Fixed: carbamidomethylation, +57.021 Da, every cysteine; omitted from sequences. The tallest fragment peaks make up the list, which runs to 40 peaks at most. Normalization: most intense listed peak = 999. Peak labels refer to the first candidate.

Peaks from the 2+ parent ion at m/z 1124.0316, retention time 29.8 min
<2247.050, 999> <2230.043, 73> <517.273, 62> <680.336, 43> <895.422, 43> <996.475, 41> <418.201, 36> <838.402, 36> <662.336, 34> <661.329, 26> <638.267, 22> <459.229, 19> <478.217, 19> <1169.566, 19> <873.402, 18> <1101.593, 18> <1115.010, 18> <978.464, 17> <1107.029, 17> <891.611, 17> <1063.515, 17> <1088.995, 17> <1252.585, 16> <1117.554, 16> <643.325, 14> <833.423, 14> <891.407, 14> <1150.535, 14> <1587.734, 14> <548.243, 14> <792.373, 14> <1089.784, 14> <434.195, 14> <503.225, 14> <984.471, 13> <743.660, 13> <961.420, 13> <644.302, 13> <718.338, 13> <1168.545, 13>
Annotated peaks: {"y3": 418.201, "y4": 517.273, "b5": 548.243, "b6-H2O": 643.325, "b6-NH3": 644.302, "b6": 661.329, "y5-H2O": 662.336, "y5": 680.336, "y7": 838.402, "b8-H2O": 873.402, "b8": 891.407, "y8": 895.422, "b9-NH3": 961.420, "b9": 978.464, "y9": 996.475, "precursor-H2O(2+)": 1115.010, "b11": 1150.535, "y11": 1168.545, "y12-NH3": 1252.585, "precursor": 2247.050}
Peptide matches:
1. ASFQNLETSTATTGGTYVQDR (confidence 0.99)
Mods: none | Elemental formula: C94H147N27O37 | Theoretical neutral mass: 2246.0451 Da | Cleavages seen: 12 of 20 | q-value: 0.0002 | Protein's organism: Caulobacter vibrioides | Precursor neutral mass: 2246.049 Da | Peptide ends: one end was not made by the enzyme | Residues the ladder does not order: A1-N5, E7-T8, G15-T16, Q19-R21

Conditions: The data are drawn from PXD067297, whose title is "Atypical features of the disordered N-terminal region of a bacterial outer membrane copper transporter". The sample was obtained from Caulobacter vibrioides NA1000. Conditions of this sample: strain: NA1000; medium: PYE. Digested with trypsin. The spectra were recorded on timsTOF Pro.